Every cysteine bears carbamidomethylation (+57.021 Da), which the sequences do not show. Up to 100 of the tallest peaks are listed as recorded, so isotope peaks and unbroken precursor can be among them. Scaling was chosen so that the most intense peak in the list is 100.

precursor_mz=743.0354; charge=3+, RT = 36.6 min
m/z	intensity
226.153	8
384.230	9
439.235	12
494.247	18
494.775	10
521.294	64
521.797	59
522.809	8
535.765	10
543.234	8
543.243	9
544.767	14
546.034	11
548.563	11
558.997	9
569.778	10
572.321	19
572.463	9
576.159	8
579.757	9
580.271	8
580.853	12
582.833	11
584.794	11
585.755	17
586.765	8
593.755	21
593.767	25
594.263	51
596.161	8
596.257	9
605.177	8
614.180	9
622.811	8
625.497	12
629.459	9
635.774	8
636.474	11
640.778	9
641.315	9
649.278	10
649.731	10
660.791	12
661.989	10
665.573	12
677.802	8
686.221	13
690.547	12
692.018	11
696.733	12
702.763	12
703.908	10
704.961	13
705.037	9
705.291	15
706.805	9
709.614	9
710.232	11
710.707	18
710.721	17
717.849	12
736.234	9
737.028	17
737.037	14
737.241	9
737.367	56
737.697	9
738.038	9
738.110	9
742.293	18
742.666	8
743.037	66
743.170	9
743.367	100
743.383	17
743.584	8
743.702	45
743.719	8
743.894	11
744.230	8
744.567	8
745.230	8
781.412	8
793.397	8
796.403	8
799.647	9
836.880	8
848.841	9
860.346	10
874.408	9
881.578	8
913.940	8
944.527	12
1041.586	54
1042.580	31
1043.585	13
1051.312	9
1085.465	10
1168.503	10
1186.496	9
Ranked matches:
1. KPSAPS[+79.9663]PPDQTPEEDLVIVK, 85%
2. something unlisted, 15%
Mods: phosphorylation on S6
Elemental formula: C95H156N23O36P
Calculated mass: 2226.0821 Da
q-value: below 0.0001
Peaks accounted for: 226.153 (b2), 384.230 (b4), 494.247 (b10-H3PO4^2+), 521.294 (y9^2+), 521.797 (y9^2+ M+1), 543.234 (b10^2+), 544.767 (b11-H3PO4^2+), 593.755 (b11^2+), 706.805 (b13^2+), 737.028 (p-H2O^3+), 737.367 (p-NH3^3+), 737.697 (p-NH3^3+ M+1), 738.038 (p-NH3^3+ M+2), 743.037 (p^3+), 743.367 (p^3+ M+1), 743.702 (p^3+ M+2), 781.412 (y14-H2O^2+), 913.940 (y16-NH3^2+), 944.527 (y8), 1041.586 (y9), 1085.465 (b10), 1168.503 (b11-H2O), 1186.496 (b11)

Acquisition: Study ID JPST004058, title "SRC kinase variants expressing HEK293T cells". The sample derives from Homo sapiens. Sample conditions: strain: HEK293T; material: cell lysate; extract: TiO2 phosphopeptide enrichment. Enzyme: trypsin.